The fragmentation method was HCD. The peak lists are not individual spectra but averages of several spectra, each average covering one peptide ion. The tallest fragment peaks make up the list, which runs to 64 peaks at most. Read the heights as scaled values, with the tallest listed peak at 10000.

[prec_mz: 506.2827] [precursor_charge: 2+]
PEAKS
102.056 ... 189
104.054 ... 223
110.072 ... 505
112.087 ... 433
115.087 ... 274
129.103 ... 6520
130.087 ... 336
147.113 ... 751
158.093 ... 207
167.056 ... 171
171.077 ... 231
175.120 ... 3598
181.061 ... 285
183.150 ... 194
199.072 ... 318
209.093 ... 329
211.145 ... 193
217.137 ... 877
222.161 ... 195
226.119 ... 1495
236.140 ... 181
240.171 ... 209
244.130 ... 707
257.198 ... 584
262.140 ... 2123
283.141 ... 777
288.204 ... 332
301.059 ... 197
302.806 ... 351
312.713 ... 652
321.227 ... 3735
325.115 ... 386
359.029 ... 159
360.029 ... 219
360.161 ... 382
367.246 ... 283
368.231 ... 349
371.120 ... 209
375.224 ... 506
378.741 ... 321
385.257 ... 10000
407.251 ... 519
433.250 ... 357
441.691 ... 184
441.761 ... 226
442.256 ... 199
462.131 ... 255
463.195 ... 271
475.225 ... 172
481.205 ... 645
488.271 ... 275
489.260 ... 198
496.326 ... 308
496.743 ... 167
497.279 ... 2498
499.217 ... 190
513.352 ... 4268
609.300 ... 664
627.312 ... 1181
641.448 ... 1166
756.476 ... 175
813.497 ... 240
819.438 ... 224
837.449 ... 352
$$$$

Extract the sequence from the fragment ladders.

The 2+ precursor at m/z 506.2827 corresponds to a neutral mass of 1010.551 Da.

y ions read from the C-terminal end; the starting point is water plus a proton (19.018):
y1 175.120: +156.102 = R
y2 288.204: +113.084 = L/I
y3 385.257: +97.053 = P
y4 513.352: +128.095 = K
y5 641.448: +128.096 = K
y6 756.476: +115.028 = D
y7 813.497: +57.021 = G
Between the last y ion and the whole peptide (MH+): 198.06 = a stretch that the mass alone does not identify

With a proton (1.007) as the starting point, the b ladder from the N-terminus reads:
b? 199.072: +198.065 = a stretch that the mass alone does not identify
b? 371.120: +172.048 = a gap that could be D + G
b? 499.217: +128.097 = K
b? 627.312: +128.095 = K
b? 837.449: +210.137 = a gap that could be L/I + P
The gap from the last b ion to the whole peptide (MH+, less water) is 156.10, which corresponds to R

Reading, N- to C-terminus: [198.065 Da]GDKKPLR (unresolved stretches are given as masses). L = Leu or Ile.

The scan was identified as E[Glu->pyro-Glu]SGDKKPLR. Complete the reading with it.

198.065 Da is E[Glu->pyro-Glu]S, whose residues add up to 198.064.
Total: 1010.551 Da calculated, 1010.551 Da from the precursor.

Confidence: 0.99
Annotation: 112.087 [immonium R-17] | 158.093 [y1-17] | 171.077 [a2] | 175.120 [y1] | 181.061 [b2-18] | 183.150 [internal-PL-28] | 199.072 [b2] | 211.145 [internal-PL] | 244.130 [internal-DK] | 257.198 [internal-KK] | 288.204 [y2] | 312.713 [y5-17(2+)] | 321.227 [y5(2+)] | 367.246 [y3-18] | 368.231 [y3-17] | 371.120 [b4] | 378.741 [y6(2+)] | 385.257 [y3] | 407.251 [y7(2+)] | 441.761 [y8-18(2+)] | 442.256 [y8-17(2+)] | 481.205 [b5-18] | 496.326 [y4-17] | 497.279 [precursor-18(2+)] | 499.217 [b5] | 513.352 [y4] | 609.300 [b6-18] | 627.312 [b6] | 641.448 [y5] | 756.476 [y6] | 813.497 [y7] | 819.438 [b8-18] | 837.449 [b8]